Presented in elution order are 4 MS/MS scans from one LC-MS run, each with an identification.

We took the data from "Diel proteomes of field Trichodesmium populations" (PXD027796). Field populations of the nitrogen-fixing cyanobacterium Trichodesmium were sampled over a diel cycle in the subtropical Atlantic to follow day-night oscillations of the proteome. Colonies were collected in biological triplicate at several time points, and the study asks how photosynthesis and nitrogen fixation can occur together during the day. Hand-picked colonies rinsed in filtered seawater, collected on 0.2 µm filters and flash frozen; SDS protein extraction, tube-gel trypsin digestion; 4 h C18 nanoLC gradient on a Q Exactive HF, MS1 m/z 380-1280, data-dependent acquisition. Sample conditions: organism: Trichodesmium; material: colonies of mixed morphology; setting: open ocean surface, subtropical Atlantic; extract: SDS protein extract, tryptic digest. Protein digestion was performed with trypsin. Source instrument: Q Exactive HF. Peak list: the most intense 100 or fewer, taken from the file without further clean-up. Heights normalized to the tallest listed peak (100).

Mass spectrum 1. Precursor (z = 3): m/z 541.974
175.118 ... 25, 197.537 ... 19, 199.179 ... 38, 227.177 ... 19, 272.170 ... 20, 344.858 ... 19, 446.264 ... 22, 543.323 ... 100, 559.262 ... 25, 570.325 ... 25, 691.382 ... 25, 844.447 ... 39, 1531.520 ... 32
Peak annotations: 844.447 [y8] | 199.179 [a2] | 570.325 [b6] | 175.118 [y1] | 446.264 [y4] | 272.170 [y5++] | 227.177 [b2]
Putative peptide: IIGATNPLTAEPGTIR
Confidence: 90%

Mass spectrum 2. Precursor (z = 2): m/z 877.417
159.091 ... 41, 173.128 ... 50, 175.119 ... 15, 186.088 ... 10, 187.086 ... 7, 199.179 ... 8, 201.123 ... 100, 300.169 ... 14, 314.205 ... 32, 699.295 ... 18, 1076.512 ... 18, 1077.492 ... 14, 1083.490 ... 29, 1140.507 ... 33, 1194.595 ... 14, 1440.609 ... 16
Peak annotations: 201.123 [b2] | 173.128 [a2] | 159.091 [immonium W] | 1140.507 [y10] | 314.205 [b3] | 1083.490 [y9] | 699.295 [y5] | 1440.609 [y12] | 300.169 [internal-IW]
Putative peptide: TVIWNGPMGVFEM[Oxidation]EK
Confidence: 85%

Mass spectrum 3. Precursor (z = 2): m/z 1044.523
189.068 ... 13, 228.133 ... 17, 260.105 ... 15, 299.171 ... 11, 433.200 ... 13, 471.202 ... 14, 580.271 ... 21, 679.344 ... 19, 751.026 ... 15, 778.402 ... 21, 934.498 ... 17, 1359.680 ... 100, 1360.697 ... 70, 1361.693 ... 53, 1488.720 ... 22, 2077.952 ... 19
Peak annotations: 1359.680 [y13] | 1488.720 [y14] | 778.402 [y7] | 580.271 [y5] | 679.344 [y6] | 228.133 [internal-LN] | 934.498 [y9] | 260.105 [b3] | 433.200 [y4] | 189.068 [b2] | 299.171 [internal-ALN]
Putative peptide: GMALNLEPDNVGVVVFGNDK
Confidence: 90%

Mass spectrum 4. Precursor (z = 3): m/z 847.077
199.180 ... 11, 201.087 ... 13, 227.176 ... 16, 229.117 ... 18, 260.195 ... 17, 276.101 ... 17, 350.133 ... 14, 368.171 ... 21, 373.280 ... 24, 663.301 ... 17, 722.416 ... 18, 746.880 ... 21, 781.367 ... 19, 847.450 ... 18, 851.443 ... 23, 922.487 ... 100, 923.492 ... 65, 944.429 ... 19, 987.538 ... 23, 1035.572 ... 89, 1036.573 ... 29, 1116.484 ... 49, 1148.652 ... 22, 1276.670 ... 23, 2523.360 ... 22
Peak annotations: 922.487 [y8] | 1035.572 [y9] | 923.492 [y8 isotope] | 1116.484 [b10] | 1036.573 [y9 isotope] | 373.280 [y3] | 851.443 [y7] | 1148.652 [y10] | 368.171 [b3] | 944.429 [b8] | 781.367 [b7] | 722.416 [y6] | 229.117 [internal-DL] | 276.101 [internal-M[Oxidation]Q] | 260.195 [y2] | 227.176 [internal-LI] | 350.133 [internal-EYG] | 201.087 [internal-AE] | 199.180 [internal-LI-CO]
Putative peptide: MVHNGIEYGDM[Oxidation]QLIAEAYDLLK
Confidence: 90%
Competing matches: MVHNGIEYGDM[Oxidation]QLIAEAYDILK - 10%
I/L variants: identical fragment masses.